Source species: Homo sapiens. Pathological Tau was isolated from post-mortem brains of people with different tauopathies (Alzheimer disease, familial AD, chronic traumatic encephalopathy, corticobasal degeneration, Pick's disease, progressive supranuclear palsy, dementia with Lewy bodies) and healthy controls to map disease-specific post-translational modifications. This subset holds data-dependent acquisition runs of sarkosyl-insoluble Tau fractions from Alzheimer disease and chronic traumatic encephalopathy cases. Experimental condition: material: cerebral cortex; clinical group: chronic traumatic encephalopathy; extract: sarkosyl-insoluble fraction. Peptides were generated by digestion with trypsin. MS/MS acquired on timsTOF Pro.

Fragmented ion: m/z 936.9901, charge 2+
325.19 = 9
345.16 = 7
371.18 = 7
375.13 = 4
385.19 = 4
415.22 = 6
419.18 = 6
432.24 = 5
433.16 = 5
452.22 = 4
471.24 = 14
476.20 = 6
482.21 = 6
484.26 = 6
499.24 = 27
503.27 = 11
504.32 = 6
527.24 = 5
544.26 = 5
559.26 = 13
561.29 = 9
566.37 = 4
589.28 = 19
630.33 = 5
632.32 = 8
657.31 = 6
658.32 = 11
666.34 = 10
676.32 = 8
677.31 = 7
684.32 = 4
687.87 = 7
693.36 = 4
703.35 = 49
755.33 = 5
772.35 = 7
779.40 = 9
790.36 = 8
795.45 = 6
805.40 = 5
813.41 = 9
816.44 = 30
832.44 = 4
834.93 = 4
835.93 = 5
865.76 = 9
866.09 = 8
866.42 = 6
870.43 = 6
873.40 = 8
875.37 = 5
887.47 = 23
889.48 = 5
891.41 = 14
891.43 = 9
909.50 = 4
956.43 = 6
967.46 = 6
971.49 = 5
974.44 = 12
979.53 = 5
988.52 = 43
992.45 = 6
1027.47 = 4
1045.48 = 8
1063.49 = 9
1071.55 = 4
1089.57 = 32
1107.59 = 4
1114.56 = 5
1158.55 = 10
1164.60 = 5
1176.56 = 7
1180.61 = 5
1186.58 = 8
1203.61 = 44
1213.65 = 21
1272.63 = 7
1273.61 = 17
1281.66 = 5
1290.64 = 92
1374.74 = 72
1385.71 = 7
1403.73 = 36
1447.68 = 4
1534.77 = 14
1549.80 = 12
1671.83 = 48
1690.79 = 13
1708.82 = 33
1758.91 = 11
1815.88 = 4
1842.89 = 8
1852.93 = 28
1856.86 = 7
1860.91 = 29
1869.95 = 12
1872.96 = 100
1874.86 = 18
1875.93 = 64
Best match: NPLC[Propionamide]PLGQTVQSELFR (90%)
Modified residues: propionamide on C4
Theoretical neutral mass: 1871.9564 Da
Precursor mass error: +5.0 ppm
Intensity explained: 23%
Bond coverage: 7 of 15
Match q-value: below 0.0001
Order taken from the database: P2-L3, P5-L6, T9-V10, Q11-R16
Peak assignments: 779.40 -> y6 | 979.53 -> y8 | 1107.59 -> y9 | 1164.60 -> y10 | 1374.74 -> y12 | 687.87 -> y12(2+) | 1758.91 -> y15 | 325.19 -> b3 | 499.24 -> b4 | 1089.57 -> y9-H2O | 482.21 -> b4-NH3 | 1534.77 -> b14-NH3 | 471.24 -> a4 | 1872.96 -> p